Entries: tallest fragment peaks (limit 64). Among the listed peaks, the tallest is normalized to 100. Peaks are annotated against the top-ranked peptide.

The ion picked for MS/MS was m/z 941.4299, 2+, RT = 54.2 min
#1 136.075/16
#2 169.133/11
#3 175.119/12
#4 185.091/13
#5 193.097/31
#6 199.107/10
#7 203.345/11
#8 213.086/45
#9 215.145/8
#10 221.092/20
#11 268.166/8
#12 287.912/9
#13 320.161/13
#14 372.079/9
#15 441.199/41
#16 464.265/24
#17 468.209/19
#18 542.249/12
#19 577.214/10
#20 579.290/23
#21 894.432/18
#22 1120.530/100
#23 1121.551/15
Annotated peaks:
- 136.08: imm(Y)
- 175.12: y1
- 185.09: PD-CO internal
- 193.10: a2
- 199.11: TP internal
- 213.09: PD internal
- 221.09: b2
- 441.20: PDLD internal
- 464.27: y4
- 542.25: PETVD internal
- 579.29: y5
- 894.43: y8
- 1120.53: y10
Peptide candidates: {"GYTPDLDPETVDDAFAR": "probable"}
Monoisotopic mass: 1880.8428 Da
Intensity explained: 76%
Backbone bonds with an ion: 6 of 16
Protein match: 72 kDa type IV collagenase (Mmp2, P33436)
Measured neutral mass: 1880.845 Da
Specificity: one end was not made by the enzyme

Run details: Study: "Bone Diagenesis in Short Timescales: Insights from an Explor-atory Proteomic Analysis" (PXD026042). The specimen is from Rattus rattus. Enzyme used for proteolysis: trypsin. The experiment used Q Exactive HF as its mass spectrometer.